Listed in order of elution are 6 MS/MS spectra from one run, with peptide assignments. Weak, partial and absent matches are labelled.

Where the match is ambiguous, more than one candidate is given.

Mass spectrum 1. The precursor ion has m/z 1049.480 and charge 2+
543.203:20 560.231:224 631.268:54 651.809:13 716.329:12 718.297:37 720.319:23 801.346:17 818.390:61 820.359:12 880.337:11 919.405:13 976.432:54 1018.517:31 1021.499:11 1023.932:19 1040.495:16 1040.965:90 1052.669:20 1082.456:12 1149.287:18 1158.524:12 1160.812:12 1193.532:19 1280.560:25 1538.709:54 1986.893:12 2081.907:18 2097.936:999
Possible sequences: {"ERM[+15.9949]QSAVSISSSTSAPSDNQ": "good"}
Modifications: oxidation on M3
Chemical formula: C81H136N26O37S
Matched intensity: 89%
Specificity: one end was not made by the enzyme
Annotation:
2097.94  precursor
560.23  y5
1040.97  precursor-NH3++
818.39  b7
631.27  y6
976.43  b19++
1538.71  b15
718.30  y7
1018.52  b9
1280.56  y13
543.20  y5-NH3
1193.53  y12
801.35  b7-NH3
919.41  b18++

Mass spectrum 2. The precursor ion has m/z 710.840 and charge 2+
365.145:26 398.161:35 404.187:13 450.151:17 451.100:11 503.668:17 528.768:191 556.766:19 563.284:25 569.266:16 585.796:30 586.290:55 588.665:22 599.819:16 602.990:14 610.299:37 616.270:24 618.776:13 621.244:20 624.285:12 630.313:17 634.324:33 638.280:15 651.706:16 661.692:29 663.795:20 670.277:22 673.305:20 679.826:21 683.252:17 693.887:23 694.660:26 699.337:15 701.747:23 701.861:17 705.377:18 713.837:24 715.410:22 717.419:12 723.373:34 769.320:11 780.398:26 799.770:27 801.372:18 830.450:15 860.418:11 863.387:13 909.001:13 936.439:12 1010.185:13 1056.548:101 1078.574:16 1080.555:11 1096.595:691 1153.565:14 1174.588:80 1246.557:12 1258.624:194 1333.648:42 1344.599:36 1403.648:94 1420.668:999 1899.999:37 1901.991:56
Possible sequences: {"SYNPEDLSKPDR": "fair"}
Annotation:
1420.67  precursor
528.77  y9++
1056.55  y9
1333.65  y11
585.80  y10++
365.15  b3
715.41  y6
830.45  y7
1153.57  y10-NH3
1246.56  b11

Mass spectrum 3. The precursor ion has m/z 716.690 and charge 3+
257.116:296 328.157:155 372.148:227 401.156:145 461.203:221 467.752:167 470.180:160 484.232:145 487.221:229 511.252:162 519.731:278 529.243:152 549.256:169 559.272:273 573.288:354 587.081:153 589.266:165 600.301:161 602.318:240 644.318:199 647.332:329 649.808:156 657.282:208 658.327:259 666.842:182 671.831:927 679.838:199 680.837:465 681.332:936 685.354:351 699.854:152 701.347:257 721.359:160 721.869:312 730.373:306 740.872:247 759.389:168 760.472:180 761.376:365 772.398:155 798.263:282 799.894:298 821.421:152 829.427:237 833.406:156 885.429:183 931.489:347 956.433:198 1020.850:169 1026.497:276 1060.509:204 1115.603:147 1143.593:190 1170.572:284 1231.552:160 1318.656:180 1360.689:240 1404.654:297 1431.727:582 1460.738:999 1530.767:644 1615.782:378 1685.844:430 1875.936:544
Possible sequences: unknown

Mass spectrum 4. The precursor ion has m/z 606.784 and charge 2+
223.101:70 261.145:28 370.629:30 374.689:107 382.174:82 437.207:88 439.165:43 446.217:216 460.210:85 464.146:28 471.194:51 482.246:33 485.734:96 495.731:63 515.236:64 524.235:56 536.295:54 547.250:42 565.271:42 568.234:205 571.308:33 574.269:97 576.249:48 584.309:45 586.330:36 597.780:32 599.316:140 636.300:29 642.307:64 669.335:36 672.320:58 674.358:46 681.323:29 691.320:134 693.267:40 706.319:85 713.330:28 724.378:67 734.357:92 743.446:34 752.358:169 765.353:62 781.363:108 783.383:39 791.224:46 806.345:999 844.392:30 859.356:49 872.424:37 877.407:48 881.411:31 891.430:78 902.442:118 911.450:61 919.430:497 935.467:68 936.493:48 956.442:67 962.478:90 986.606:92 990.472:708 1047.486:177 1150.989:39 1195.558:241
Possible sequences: {"THPGGPGSDLAGF": "firm"}
Modifications: none
Chemical formula: C53H77N15O18
Matched intensity: 47%
Specificity: one end was not made by the enzyme
Annotation:
806.35  b9
990.47  b11
919.43  b10
1047.49  b12
691.32  b8
962.48  a11
460.21  b10++
891.43  a10
956.44  y11-H2O
515.24  b12-H2O++
495.73  b11++
877.41  y10
547.25  y12-H2O++
597.78  precursor-H2O++

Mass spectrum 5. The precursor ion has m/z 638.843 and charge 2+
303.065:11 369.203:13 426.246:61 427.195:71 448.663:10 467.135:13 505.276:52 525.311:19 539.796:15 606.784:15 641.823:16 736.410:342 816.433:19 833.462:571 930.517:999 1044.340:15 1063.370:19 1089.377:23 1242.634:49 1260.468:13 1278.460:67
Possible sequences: {"QAFPPPNVPGPR": "good"}
Modifications: none
Chemical formula: C59H89N17O15
Matched intensity: 88%
Annotation:
930.52  y9
833.46  y8
736.41  y7
427.20  b4-NH3
426.25  y4
505.28  internal PPPNV
816.43  y8-NH3
525.31  y5

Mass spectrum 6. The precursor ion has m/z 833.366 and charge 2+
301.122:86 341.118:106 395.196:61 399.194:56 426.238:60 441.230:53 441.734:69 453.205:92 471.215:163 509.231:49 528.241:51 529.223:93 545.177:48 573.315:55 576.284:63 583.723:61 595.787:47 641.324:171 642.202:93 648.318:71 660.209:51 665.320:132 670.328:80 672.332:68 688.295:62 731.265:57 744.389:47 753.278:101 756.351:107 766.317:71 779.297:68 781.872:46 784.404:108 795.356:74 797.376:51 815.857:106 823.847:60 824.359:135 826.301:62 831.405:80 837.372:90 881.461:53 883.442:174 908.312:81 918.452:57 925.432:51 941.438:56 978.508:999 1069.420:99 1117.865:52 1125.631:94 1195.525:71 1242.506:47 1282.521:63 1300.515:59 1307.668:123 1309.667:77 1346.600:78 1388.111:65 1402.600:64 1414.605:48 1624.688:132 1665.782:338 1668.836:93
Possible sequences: {"NQDLGLDGQEDDFTV": "good"}
Modifications: none
Chemical formula: C69H104N18O30
Matched intensity: 17%
Specificity: one end was not made by the enzyme
Annotation:
641.32  b6
471.22  b4
824.36  precursor-H2O++
756.35  b7
453.21  b4-H2O
795.36  b8-H2O
1195.53  y11
1282.52  b12-H2O
1300.52  b12
941.44  b9
528.24  b5

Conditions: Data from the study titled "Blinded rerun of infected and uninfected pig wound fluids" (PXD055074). The sample material stems from Sus scrofa domesticus. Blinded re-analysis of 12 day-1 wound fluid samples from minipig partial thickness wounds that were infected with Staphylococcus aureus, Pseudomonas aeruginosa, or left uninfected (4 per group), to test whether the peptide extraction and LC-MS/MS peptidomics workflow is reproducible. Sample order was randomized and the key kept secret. Wound fluid from dressings; 500 µg protein in 6 M urea/RapiGest, 30 kDa filtrate kept as peptidome, C18 spin column cleanup; Evosep One, 15 cm C18, 30 samples/day, timsTOF HT DDA-PASEF. The protease used was trypsin. What were the spectra measured on? timsTOF HT.